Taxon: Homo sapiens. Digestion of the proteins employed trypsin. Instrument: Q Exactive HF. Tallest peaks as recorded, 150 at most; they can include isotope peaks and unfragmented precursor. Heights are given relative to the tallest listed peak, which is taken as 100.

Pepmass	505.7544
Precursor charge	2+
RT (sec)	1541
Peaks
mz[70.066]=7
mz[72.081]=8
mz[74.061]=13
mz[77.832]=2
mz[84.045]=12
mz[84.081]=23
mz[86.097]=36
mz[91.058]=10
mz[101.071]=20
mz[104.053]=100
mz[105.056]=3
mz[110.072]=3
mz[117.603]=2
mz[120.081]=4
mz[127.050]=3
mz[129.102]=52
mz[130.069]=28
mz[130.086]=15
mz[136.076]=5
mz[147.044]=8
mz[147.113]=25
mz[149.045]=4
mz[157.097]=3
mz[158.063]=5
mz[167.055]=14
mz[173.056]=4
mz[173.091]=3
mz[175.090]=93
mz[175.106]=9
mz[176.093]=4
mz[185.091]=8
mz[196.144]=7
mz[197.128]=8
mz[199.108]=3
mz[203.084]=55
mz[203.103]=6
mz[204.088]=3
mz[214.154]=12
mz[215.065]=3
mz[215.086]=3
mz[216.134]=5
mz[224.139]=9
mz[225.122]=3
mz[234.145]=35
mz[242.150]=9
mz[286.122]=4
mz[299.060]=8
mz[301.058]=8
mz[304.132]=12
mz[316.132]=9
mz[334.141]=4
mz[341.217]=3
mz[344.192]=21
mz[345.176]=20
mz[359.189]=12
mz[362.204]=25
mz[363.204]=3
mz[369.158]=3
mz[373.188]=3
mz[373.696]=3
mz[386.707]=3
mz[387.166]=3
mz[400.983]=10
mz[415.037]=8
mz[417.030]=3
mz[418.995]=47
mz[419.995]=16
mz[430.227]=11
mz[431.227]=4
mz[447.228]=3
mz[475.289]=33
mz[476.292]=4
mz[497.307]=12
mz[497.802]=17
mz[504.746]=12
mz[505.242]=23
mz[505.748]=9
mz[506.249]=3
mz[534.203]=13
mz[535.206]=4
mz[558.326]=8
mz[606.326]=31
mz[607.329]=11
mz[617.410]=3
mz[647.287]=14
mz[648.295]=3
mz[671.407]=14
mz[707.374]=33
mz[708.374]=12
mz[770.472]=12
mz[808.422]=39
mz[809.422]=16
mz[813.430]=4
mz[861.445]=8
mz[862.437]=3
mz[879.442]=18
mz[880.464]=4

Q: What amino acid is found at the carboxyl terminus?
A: K, lysine.

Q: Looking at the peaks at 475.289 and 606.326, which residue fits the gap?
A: Gap 131.037: methionine (M), residue mass 131.040.

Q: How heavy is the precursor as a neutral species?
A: 1009.494 Da, from (m/z − 1.00728) × 2.

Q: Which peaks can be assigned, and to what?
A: 104.053 is immonium M; 175.090 is a2; 203.084 is b2; 129.102 is y1-H2O; 808.422 is y7; 86.097 is immonium L/I; 234.145 is y2; 475.289 is y4; 707.374 is y6; 606.326 is y5; 362.204 is y3; 147.113 is y1; 84.081 is immonium K-NH3; 344.192 is y3-H2O; 101.071 is immonium Q; 345.176 is y3-NH3; 809.422 is y7 13C; 130.086 is y1-NH3; 74.061 is immonium T; 708.374 is y6 13C; 84.045 is immonium Q-NH3; 304.132 is b3; 607.329 is y5 13C; 316.132 is internal-TTM-H2O; 175.106 is internal-TT-CO; 861.445 is y8-H2O; 185.091 is internal-TT-H2O; 203.103 is internal-TT; 216.134 is y2-H2O; 176.093 is a2 13C; 334.141 is internal-TTM; 286.122 is b3-H2O; 476.292 is y4 13C; 204.088 is b2 13C; 387.166 is b4-H2O; 447.228 is internal-TTMI; 373.188 is internal-MIQ; 173.091 is internal-AT; 862.437 is y8-NH3; 363.204 is y3 13C; 105.056 is immonium M 13C

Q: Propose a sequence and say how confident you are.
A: MATTMIQSK
Chance of being right: 99%
Competing matches: n/a
Another precursor seems to contribute: QLVLKAPDK, 2+, precursor 506.31. Ions: 242.150 is b2; 341.217 is b3; 359.189 is y3; 430.227 is y4; 558.326 is y5; 671.407 is y6; 770.472 is y7